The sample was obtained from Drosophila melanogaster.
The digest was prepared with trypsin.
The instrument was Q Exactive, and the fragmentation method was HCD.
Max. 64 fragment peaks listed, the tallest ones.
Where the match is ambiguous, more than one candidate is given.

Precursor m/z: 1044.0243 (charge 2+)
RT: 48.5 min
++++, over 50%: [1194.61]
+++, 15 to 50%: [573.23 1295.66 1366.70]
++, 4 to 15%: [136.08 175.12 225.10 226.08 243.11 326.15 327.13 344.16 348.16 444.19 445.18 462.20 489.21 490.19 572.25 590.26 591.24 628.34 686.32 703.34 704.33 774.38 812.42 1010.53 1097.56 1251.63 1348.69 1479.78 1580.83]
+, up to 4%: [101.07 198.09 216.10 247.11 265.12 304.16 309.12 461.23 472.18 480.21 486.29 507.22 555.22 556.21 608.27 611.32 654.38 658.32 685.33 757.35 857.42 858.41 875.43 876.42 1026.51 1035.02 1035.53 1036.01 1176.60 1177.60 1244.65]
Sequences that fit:
  QNTYTLATPSPTPSPQVER - very strong, 99%
Mods: none
Molecular formula: C90H143N25O32
Mass error: +0.5 ppm
Explained intensity: 78%
Bonds covered: 13 of 18
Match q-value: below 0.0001
Residues whose order the peaks leave open: Q1-N2, P11-T12, P13-S14, P15-V17
Ions assigned: y1 +R 175.12, y2 +E 304.16, y5 +PQV 628.34, y7 +PS 812.42, y9 +PT 1010.53, y10 +S 1097.56, y11 +P 1194.61, y12 +T 1295.66, y13 +A 1366.70, y14 +L 1479.78, y15 +T 1580.83, b2 +QN 243.11, b3 +T 344.16, b4 +Y 507.22, b5 +T 608.27, y5-NH3 611.32, y11-H2O 1176.60, y13-H2O 1348.69, b2-H2O 225.10, b2-NH3 226.08, b3-H2O 326.15, b3-NH3 327.13, b4-H2O 489.21, b4-NH3 490.19, b5-H2O 590.26, b5-NH3 591.24, b6-H2O 703.34, b6-NH3 704.33, b7-H2O 774.38, b8-H2O 875.43, a1 101.07, precursor-H2O++ 1035.02, internal NT-H2O 198.09, internal NT 216.10, internal TY-H2O 247.11, internal TY 265.12, internal NTYT 480.21, Imm-Y 136.08, precursor-H2O++ isotope 1035.53, y11-H2O isotope 1177.60